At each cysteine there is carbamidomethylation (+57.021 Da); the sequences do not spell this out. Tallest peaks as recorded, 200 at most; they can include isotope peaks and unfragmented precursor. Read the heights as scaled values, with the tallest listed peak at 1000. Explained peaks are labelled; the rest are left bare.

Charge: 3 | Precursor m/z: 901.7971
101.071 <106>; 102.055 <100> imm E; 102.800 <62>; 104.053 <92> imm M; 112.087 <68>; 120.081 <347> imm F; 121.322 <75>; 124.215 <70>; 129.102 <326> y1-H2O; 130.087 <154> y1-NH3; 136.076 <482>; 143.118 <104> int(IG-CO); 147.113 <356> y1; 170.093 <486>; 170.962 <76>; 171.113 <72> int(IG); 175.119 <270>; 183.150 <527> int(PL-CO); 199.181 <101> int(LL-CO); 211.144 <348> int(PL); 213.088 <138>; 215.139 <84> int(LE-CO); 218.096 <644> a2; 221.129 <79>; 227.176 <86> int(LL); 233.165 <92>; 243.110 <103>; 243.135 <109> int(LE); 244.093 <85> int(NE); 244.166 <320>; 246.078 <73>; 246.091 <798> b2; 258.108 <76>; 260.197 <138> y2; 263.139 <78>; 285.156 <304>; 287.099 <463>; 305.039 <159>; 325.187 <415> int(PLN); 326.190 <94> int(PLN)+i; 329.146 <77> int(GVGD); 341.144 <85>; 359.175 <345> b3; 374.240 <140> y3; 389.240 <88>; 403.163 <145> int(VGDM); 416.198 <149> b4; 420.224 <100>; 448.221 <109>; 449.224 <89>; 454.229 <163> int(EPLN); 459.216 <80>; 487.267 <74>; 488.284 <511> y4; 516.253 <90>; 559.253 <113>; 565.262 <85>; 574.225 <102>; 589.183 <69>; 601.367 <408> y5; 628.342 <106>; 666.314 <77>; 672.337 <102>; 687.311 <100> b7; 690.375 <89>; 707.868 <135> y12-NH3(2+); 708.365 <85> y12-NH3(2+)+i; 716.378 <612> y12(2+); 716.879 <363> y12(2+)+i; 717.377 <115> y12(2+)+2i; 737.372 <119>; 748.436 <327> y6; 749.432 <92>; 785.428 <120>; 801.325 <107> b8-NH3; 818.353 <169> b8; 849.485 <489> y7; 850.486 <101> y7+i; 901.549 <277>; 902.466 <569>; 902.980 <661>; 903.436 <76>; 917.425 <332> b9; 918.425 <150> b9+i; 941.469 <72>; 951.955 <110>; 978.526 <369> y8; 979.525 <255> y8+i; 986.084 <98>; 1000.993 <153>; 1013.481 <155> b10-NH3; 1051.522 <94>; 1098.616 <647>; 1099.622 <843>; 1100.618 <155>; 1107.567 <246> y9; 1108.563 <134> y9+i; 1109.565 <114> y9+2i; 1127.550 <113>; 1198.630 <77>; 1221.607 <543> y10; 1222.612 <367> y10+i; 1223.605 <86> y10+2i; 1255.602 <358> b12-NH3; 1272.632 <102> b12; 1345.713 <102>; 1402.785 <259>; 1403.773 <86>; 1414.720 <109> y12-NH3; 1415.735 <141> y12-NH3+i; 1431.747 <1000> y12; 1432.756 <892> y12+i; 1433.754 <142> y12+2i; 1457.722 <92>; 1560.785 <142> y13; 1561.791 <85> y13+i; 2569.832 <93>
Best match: NMIGVGDMVLLEPLNEETFINNLK, 99%
Mods: none | Mass error: +1.3 ppm | Explained intensity: 61% | Backbone bonds with an ion: 18 of 23 | From protein: Unconventional myosin-Ib (MYO1B, O43795) | Residues: 13-36 | Measured neutral mass: 2702.369 Da | Order not fixed by the main ion series: N1-M2, V5-D7, P13-L14

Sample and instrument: The sample was taken from Homo sapiens. The sample: material: kidney tissue; method: LC-MS/MS, Q Exactive HF. Fragmentation = HCD.